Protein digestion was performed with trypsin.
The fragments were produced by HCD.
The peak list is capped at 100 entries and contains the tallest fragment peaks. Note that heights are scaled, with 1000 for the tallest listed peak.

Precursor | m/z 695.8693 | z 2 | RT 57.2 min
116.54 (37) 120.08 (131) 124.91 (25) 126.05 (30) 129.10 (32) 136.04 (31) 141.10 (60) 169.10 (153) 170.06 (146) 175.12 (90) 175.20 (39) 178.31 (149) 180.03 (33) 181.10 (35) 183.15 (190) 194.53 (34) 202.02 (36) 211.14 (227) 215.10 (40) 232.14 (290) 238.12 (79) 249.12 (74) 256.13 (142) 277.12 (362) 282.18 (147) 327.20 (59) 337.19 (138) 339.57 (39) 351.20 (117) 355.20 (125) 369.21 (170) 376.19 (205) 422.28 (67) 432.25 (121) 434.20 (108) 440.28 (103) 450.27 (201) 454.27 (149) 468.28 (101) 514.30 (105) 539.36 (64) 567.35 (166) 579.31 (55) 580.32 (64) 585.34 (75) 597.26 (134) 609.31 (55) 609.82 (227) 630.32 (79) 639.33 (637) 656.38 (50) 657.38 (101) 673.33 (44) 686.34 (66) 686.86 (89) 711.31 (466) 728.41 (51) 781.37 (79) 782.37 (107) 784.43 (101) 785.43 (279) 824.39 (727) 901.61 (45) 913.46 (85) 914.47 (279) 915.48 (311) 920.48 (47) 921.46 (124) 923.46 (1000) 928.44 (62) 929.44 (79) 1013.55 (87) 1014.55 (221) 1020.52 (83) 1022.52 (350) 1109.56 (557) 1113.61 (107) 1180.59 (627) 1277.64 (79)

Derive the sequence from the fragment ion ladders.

The precursor, m/z 695.8693 with charge state 2+, has neutral mass 1389.724 Da.

From the C-terminus, the y series, with water plus one proton (19.018) as its origin:
y1 175.12: +156.10 = R
y2 232.14: +57.02 = G
y4 434.20: +202.06 = possibly A + M, or D + S (order not shown)
y5 597.26: +163.06 = Y
y6 711.31: +114.05 = N
y7 824.39: +113.08 = L/I
y8 923.46: +99.07 = V
y9 1022.52: +99.06 = V
y10 1109.56: +87.04 = S
y11 1180.59: +71.03 = A
y12 1277.64: +97.05 = P
From the end of the y ladder to the whole peptide (MH+): 113.09 = L/I

b series, N-terminal residue first, counted from a proton (1.007):
b2 211.14: +210.13 = possibly L/I + P (order not shown)
b3 282.18: +71.04 = A
b4 369.21: +87.03 = S
b5 468.28: +99.07 = V
b6 567.35: +99.07 = V

These singly charged ions give only part of the sequence: LPASVVLNY<gap 202.06>GR. Read L as L or I.

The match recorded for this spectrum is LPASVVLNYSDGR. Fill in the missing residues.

SD weighs 202.059, for the gap of 202.06.
Peptide mass: 1389.725 Da (calculated).

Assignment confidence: 0.99
Matched peaks: 175.12 is y1; 232.14 is y2; 434.20 is y4; 597.26 is y5; 711.31 is y6; 824.39 is y7; 923.46 is y8; 1022.52 is y9; 1109.56 is y10; 1180.59 is y11; 1277.64 is y12; 639.33 is y12 2+; 211.14 is b2; 282.18 is b3; 369.21 is b4; 468.28 is b5; 567.35 is b6; 630.32 is y12-H2O 2+; 351.20 is b4-H2O; 450.27 is b5-H2O; 183.15 is a2; 440.28 is a5; 539.36 is a6; 686.86 is prec-H2O 2+; 141.10 is int(PA-CO); 169.10 is int(PA); 238.12 is int(PAS-H2O); 256.13 is int(PAS); 327.20 is int(VLN); 355.20 is int(PASV); 454.27 is int(PASVV)
Likely interfering peptide: FEVVEGAAAPLER (2+, m/z 694.36): 277.12 is b2; 376.19 is b3; 514.30 is y4; 585.34 is y5; 656.38 is y6; 784.43 is y8